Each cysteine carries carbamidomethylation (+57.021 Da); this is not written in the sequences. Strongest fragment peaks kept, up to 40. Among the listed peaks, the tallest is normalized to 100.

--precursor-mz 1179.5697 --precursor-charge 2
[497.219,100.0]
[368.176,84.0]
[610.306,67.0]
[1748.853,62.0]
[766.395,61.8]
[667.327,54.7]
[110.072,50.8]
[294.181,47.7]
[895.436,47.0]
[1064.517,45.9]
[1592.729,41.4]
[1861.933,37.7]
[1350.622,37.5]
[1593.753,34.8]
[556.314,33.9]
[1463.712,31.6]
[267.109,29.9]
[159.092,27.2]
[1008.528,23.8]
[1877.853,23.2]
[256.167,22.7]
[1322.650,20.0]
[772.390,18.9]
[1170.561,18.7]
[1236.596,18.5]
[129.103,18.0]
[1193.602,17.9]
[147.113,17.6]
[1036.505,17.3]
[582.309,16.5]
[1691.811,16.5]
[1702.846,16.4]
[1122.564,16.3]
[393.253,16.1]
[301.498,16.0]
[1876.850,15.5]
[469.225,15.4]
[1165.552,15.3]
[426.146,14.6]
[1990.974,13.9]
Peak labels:
m/z 147.113: y1
m/z 294.181: y2
m/z 393.253: y3
m/z 556.314: y4
m/z 772.390: y6
m/z 1036.505: y8
m/z 1165.552: y9
m/z 1236.596: y10
m/z 1350.622: y11
m/z 1463.712: y12
m/z 1691.811: y14
m/z 1748.853: y15
m/z 1861.933: y16
m/z 1990.974: y17
m/z 1064.517: y18^2+
m/z 368.176: b3
m/z 497.219: b4
m/z 610.306: b5
m/z 667.327: b6
m/z 766.395: b7
m/z 895.436: b8
m/z 1008.528: b9
m/z 1122.564: b10
m/z 1193.602: b11
m/z 1322.650: b12
m/z 129.103: y1-18
m/z 469.225: a4
m/z 582.309: a5
m/z 1170.561: p-18^2+
m/z 267.109: HE internal
m/z 110.072: Imm-H
Top candidate: VMHELGVELNAETYTDYVFK (firm)
Mods: none
Formula: C107H160N24O34S
Calculated monoisotopic mass: 2357.1249 Da
Share of listed intensity explained: 84%
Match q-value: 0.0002
Protein match: Leucine rich pentatricopeptide repeat containing (LRPPRC, A0A8V0ZKH6)
Location: 493-512
Neutral mass: 2357.125 Da
Order not fixed by the main ion series: V1-M2, T13-Y14, T15-D16

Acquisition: Sample conditions: organism: Gallus gallus; fraction: high-pH fraction 7. The digestion used trypsin. Instrument: Q Exactive; fragmentation: HCD.